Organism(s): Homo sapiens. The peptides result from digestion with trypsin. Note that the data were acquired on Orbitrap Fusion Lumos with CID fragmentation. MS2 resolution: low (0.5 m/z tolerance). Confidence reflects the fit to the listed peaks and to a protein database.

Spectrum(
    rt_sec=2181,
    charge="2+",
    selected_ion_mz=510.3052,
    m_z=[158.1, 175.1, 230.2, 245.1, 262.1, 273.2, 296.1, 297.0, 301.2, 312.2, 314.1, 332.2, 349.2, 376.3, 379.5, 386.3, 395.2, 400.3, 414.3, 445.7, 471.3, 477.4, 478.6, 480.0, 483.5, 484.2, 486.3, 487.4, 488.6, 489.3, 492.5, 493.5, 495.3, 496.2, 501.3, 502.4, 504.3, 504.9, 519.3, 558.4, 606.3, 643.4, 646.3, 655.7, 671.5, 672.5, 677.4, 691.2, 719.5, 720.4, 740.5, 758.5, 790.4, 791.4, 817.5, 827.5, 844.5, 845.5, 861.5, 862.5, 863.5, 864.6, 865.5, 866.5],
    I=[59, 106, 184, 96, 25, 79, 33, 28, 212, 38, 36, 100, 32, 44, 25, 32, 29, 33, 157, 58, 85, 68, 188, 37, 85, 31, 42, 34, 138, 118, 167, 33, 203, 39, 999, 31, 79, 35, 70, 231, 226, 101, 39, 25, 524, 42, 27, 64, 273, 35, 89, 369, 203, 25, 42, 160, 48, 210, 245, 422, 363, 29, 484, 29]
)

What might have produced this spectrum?
[+229.1629]-ALSGLSSR
Match confidence: 99%

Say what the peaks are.
671.5: b(5), 758.5: b(6), 719.5: y(7), 558.4: b(4), 606.3: y(6), 301.2: b(1), 845.5: b(7), 827.5: b(7)-18, 414.3: b(2), 175.1: y(1), 643.4: a(5), 332.2: y(3)-17, 245.1: y(2)-17, 740.5: b(6)-18, 483.5: b(3)-18, 273.2: a(1), 519.3: y(5), 158.1: y(1)-17, 672.5: b(5) 13C, 817.5: a(7), 720.4: y(7) 13C, 349.2: y(3), 386.3: a(2), 262.1: y(2)